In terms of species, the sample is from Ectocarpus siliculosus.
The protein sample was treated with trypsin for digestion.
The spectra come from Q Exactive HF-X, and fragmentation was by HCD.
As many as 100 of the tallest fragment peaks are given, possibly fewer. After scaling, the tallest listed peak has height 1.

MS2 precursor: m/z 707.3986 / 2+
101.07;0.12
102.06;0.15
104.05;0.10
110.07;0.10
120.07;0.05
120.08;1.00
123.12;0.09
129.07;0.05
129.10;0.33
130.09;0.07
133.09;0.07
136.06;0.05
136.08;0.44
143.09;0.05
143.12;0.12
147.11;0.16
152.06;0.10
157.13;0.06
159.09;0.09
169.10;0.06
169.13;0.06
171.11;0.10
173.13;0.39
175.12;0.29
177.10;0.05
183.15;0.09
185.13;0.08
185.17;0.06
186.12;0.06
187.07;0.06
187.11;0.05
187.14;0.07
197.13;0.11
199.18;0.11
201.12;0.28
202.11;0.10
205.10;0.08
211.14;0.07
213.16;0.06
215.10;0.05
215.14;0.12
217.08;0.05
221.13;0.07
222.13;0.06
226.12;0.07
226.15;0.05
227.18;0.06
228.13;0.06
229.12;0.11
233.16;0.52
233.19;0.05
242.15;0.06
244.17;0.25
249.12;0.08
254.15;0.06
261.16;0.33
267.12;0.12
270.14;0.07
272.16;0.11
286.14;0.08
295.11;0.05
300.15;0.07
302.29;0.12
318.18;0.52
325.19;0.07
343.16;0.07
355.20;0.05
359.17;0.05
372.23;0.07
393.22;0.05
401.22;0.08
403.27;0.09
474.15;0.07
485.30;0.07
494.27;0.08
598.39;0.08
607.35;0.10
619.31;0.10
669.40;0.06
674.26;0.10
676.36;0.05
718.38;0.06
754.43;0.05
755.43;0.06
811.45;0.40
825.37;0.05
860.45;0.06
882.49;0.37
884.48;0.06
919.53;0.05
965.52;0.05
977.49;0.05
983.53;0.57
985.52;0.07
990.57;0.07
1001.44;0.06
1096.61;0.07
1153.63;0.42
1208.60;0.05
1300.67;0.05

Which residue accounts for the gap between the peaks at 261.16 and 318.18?
Gap 57.02: glycine (G), residue mass 57.02.

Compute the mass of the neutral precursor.
1412.783 Da, where the mass equals 2 times (m/z − 1.00728).

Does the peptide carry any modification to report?
Negative.

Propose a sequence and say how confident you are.
LFGLTAGFLTFAR, firm

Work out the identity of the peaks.
175.12 is y1, 393.22 is y3, 494.27 is y4, 607.35 is y5, 754.43 is y6, 811.45 is y7, 882.49 is y8, 983.53 is y9, 1096.61 is y10, 1153.63 is y11, 261.16 is b2, 318.18 is b3, 965.52 is y9-18, 233.16 is a2, 254.15 is int(GLT-18), 272.16 is int(GLT), 120.08 is F immonium

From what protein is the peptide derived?
DUF1279 domain-containing protein (Esi_0264_0026, D8LJS4), residues 145 to 157.

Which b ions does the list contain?
b2 and b3.

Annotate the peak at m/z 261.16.
Peak at m/z 261.16, assigned b2: the first 2 residues (LF), charge 1+.

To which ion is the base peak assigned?
The ion F immonium gives the peak at m/z 120.08; it corresponds to the immonium ion of phenylalanine.